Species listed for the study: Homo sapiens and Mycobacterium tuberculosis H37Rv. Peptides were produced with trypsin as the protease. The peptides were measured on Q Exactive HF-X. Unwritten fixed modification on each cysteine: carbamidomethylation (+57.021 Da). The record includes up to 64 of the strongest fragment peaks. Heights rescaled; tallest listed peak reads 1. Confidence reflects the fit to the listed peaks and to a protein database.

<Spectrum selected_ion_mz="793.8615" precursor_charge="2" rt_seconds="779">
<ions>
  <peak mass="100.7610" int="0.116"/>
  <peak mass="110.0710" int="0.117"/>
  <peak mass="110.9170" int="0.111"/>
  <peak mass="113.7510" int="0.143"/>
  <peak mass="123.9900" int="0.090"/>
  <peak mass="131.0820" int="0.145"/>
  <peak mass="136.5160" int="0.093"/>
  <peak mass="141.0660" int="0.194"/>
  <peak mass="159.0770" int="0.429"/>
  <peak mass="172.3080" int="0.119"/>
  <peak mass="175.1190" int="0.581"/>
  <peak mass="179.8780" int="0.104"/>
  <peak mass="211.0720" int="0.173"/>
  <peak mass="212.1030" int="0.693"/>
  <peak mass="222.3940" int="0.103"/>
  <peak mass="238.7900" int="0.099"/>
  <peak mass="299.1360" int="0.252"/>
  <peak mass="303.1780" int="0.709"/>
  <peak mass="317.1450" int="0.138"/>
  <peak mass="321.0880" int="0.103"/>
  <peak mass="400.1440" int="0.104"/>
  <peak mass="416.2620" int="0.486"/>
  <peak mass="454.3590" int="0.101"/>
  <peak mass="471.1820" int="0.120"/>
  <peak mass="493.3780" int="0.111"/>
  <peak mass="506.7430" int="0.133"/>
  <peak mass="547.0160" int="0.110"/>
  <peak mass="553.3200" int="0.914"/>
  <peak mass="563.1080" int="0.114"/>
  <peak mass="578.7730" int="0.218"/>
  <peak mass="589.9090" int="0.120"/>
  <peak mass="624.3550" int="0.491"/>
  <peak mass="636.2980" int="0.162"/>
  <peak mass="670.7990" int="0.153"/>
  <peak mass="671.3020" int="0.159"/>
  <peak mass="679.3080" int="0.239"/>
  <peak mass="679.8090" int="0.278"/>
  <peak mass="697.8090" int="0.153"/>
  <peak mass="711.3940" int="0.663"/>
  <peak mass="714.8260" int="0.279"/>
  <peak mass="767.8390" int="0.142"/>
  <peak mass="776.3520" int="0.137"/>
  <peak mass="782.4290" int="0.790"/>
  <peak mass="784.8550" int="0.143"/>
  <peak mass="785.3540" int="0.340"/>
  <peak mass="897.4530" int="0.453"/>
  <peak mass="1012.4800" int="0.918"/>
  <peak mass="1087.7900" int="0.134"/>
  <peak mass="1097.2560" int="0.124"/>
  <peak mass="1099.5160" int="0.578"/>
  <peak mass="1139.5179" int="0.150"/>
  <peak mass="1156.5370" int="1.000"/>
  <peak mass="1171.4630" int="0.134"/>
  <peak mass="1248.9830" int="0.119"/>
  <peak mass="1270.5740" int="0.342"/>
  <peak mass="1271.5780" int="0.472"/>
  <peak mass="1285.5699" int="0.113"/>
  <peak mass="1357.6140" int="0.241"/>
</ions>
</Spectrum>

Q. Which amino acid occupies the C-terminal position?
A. Arginine [R].

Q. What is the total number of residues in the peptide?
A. 16 residues.

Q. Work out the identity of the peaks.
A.
175.1190	y1 +R
303.1780	y2 +Q
416.2620	y3 +I
553.3200	y4 +H
624.3550	y5 +A
711.3940	y6 +S
782.4290	y7 +A
897.4530	y8 +D
1012.4800	y9 +D
506.7430	y9^2
1099.5160	y10 +S
1156.5370	y11 +G
578.7730	y11^2
1270.5740	y12 +N
1357.6140	y13 +S
679.3080	y13^2
714.8260	y14^2 +A
159.0770	b2 +AS
317.1450	b4 +AS
1171.4630	b13
1139.5179	y11-NH3
670.7990	y13-NH3^2
141.0660	b2-H2O
212.1030	b3-H2O
299.1360	b4-H2O
471.1820	b6-NH3
697.8090	b15-H2O^2
131.0820	a2
784.8550	precursor-H2O^2
785.3540	precursor-NH3^2
110.0710	immonium H
671.3020	y13-NH3^2 13C
679.8090	y13^2 13C
1271.5780	y12 13C

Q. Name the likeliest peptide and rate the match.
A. ASASNGSDDASAHIQR, probability 99%

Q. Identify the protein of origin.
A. Carboxylesterase Culp1 (cut7, P9WP43, Mycobacterium tuberculosis), residues 87 to 102.

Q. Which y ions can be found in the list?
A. y1, y2, y3, y4, y5, y6, y7, y8, y9, y10, y11, y12, y13 and y14.

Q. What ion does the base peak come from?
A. m/z 1156.5370 is identified as y11, representing the last 11 residues (GSDDASAHIQR), charge 1+.

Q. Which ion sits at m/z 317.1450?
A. m/z 317.1450, ion b4, the first 4 residues (ASAS), charge 1+.